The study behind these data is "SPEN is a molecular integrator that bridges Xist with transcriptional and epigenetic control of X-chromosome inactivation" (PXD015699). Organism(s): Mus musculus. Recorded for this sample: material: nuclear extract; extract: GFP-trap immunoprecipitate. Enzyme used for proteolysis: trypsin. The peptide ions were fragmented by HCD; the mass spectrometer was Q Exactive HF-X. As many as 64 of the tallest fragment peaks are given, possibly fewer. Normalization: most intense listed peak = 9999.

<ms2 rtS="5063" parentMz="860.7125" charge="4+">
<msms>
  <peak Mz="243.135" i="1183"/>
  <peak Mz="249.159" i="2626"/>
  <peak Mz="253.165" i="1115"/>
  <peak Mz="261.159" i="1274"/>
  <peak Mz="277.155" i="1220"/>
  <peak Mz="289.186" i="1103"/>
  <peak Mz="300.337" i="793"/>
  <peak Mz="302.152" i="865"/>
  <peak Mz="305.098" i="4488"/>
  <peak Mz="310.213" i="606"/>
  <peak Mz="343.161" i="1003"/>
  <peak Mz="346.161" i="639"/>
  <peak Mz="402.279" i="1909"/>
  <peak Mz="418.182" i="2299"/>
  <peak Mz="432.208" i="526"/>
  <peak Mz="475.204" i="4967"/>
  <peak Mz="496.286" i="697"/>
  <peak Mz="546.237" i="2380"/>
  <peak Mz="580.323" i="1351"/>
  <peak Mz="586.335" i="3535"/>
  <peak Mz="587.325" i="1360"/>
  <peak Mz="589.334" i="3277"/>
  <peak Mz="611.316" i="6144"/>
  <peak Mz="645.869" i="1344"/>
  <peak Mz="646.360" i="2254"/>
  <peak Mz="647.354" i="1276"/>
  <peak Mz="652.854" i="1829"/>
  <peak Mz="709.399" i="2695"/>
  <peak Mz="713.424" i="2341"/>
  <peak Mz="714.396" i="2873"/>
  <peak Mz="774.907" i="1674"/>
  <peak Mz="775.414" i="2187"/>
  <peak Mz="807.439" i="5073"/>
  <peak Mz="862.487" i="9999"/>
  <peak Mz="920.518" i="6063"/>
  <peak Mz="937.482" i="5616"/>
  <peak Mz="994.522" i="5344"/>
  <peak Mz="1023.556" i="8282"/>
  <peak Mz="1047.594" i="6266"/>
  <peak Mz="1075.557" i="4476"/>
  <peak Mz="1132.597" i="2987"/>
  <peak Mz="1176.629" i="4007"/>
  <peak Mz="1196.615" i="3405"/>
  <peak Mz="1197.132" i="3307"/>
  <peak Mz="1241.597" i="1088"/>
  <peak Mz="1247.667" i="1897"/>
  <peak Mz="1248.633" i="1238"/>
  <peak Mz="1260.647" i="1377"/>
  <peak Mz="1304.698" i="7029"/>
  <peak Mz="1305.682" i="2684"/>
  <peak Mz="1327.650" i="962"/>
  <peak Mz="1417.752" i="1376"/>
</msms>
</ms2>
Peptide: LRPEDPVLKELYLSWGSILERDGHYAIAAK
Confidence: 90%
Monoisotopic mass: 3438.8300 Da
Precursor error: -2.6 ppm
Explained intensity: 32%
Protein match: Gem-associated protein 5 (Gemin5, Q8BX17)
Residues: 1014-1043
Taxon: Mus musculus
Peak assignments:
y3: 289.186
y4: 402.279
y17^2: 937.482
y19^2: 1075.557
y21^2: 1196.615
y22^2: 1260.647
b4: 496.286
b5: 611.316
b7: 807.439
b8: 920.518
b10^2: 589.334
b11^2: 645.869
b22^2: 1305.682
b2-17: 253.165
b10-18^2: 580.323
int(PVL): 310.213